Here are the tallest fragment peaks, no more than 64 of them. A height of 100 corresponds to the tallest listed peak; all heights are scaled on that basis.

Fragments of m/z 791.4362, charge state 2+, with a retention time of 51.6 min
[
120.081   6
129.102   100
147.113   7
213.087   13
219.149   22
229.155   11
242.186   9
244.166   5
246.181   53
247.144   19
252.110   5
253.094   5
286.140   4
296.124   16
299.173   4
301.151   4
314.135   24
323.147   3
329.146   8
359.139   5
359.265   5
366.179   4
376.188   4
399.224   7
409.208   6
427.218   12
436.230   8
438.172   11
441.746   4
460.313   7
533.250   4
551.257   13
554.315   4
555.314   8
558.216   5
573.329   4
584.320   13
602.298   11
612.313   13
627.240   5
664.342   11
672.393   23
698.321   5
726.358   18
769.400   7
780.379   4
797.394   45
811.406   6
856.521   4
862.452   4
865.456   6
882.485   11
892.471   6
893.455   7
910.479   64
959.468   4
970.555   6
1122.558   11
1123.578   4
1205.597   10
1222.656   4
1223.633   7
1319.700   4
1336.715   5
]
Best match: VFLDHNALPDTLKV [99%]
Modifications: none; Molecular formula: C73H116N18O21; Calculated mass: 1580.8562 Da; Bond coverage: 9 of 13; Source protein: Integrin beta-2 (ITGB2, P05107); Taxon: Homo sapiens; Observed mass: 1580.858 Da; Residues whose order the peaks leave open: V1-F2, L3-D4, P9-D10, K13-V14
Peak assignments:
  246.18 y2
  359.27 y3
  460.31 y4
  672.39 y6
  856.52 y8
  970.56 y9
  554.32 y10++
  247.14 b2
  612.31 b5
  726.36 b6
  797.39 b7
  910.48 b8
  1122.56 b10
  229.16 y2-NH3
  892.47 b8-H2O
  893.46 b8-NH3
  1205.60 b11-H2O
  219.15 a2
  584.32 a5
  769.40 a7
  882.49 a8
  213.09 int PD
  242.19 int LK
  252.11 int HN
  253.09 int DH
  296.12 int PDT-H2O
  299.17 int NAL
  314.14 int PDT
  323.15 int HNA
  366.18 int LDH
  376.19 int FLD
  427.22 int LPDT
  436.23 int HNAL
  438.17 int DHNA
  555.31 int PDTLK
  120.08 imm(F)

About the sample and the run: Source organism: Homo sapiens. Conditions of this sample: clinical group: histologically normal; time: adult; material: monocytes; extract: basic reversed-phase peptide fractionation; method: basic reversed-phase fractionation, LTQ Orbitrap Elite; fraction: 02. Fragmentation was carried out by HCD.